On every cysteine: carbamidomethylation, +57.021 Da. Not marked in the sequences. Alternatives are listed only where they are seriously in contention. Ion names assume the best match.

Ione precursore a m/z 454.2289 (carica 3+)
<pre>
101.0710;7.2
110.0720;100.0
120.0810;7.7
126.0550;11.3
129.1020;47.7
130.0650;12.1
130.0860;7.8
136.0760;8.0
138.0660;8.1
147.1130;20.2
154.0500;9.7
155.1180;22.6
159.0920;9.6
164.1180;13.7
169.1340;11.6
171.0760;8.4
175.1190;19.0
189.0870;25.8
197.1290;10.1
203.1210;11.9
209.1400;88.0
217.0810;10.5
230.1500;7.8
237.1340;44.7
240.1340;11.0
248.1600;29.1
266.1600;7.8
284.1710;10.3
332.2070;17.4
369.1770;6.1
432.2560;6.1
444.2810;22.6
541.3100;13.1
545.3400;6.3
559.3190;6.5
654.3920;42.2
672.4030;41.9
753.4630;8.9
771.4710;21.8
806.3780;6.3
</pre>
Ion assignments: {"y1 +K": 147.1130, "y2 +T": 248.1600, "y4 +PV": 444.2810, "b2 +SE": 217.0810, "y1-H2O": 129.1020, "y1-NH3": 130.0860, "y2-H2O": 230.1500, "a2": 189.0870, "imm Q": 101.0710, "imm W": 159.0920}
Leading candidate: SEEKEWQPVTK
Conf.: fairly high, 90%
Could also be: n/a
Mods: none
Elemental formula: C60H93N15O21
Error: -1.6 ppm
Explained intensity: 24%
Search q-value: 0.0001
Organism: Neurospora crassa
Order taken from the database: S1-E2, E3-Q7, P8-V9

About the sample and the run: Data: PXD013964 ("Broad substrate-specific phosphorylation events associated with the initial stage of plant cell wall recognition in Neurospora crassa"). Sample: Neurospora crassa. Conditions of this sample: strain: FGSC 2489; genotype: wild type; medium: Vogel's salts, pre-grown on 2% sucrose; treatment: glucomannodextrins; dose: 2 mM; time: 2 minute. Cleavage enzyme: trypsin. MS used: Q Exactive.